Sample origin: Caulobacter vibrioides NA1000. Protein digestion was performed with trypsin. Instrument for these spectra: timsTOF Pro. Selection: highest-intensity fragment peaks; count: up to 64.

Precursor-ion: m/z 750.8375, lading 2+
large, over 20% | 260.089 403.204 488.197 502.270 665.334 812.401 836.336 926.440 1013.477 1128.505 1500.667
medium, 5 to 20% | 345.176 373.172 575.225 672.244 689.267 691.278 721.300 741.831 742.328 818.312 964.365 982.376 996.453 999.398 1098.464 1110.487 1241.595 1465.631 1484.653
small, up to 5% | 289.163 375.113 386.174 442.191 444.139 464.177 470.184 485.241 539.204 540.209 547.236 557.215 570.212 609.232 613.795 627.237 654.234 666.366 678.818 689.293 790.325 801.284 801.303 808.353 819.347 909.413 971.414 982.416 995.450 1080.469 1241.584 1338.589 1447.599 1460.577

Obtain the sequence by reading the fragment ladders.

For the precursor at m/z 750.8375 in charge state 2+, the neutral mass is 1499.660 Da.

y series, C-terminal end first, starting from the mass of water plus a proton (19.018):
y2 289.163: +270.145 = tentatively N + R, order unknown
y3 403.204: +114.041 = N
y4 502.270: +99.066 = V
y5 665.334: +163.064 = Y
y6 812.401: +147.067 = F
y7 926.440: +114.039 = N
y8 1013.477: +87.037 = S
y9 1128.505: +115.028 = D
y10 1241.595: +113.090 = L/I
MH+ exceeds the last y ion by 259.07, corresponding to a gap, not read here

b ions read from the N-terminal end; the starting point is a proton (1.007):
b? 260.089: +259.082 = tentatively C(+57.02) + V, or M + Q, order unknown
b? 373.172: +113.083 = L/I
b? 488.197: +115.025 = D
b? 575.225: +87.028 = S
b? 689.267: +114.042 = N
b? 836.336: +147.069 = F
b? 999.398: +163.062 = Y
b? 1098.464: +99.066 = V
Gap from the last b ion to MH+ - H2O: 384.19 = a gap, not read here

Combined: [259.082 Da]LDSNFYVN[270.145 Da]. These steps give only the mass of each gap. L is written for L/I.

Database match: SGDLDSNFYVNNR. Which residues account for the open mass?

SGD weighs 259.080, for the gap of 259.082.
NR weighs 270.144, for the gap of 270.145.
The whole peptide comes to 1499.664 Da, against 1499.660 measured.

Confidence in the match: 0.99
Fragment ions: y(2)+ = 289.163, y(3)+ = 403.204, y(4)+ = 502.270, y(5)+ = 665.334, y(6)+ = 812.401, y(7)+ = 926.440, y(8)+ = 1013.477, y(9)+ = 1128.505, y(10)+ = 1241.595, y(11)++ = 678.818, b(3)+ = 260.089, b(4)+ = 373.172, b(5)+ = 488.197, b(6)+ = 575.225, b(7)+ = 689.267, b(8)+ = 836.336, b(9)+ = 999.398, b(10)+ = 1098.464, y(3)-NH3+ = 386.174, y(4)-NH3+ = 485.241, y(7)-NH3+ = 909.413, y(8)-H2O+ = 995.450, y(8)-NH3+ = 996.453, y(9)-H2O+ = 1110.487, y(11)-H2O+ = 1338.589, b(5)-H2O+ = 470.184, b(6)-H2O+ = 557.215, b(7)-NH3+ = 672.244, b(9)-NH3+ = 982.376, b(10)-H2O+ = 1080.469, a(4)+ = 345.176, a(6)+ = 547.236, a(9)+ = 971.414, prec-H2O++ = 741.831, prec-NH3++ = 742.328, prec+ = 1500.667, internal DSNF = 464.177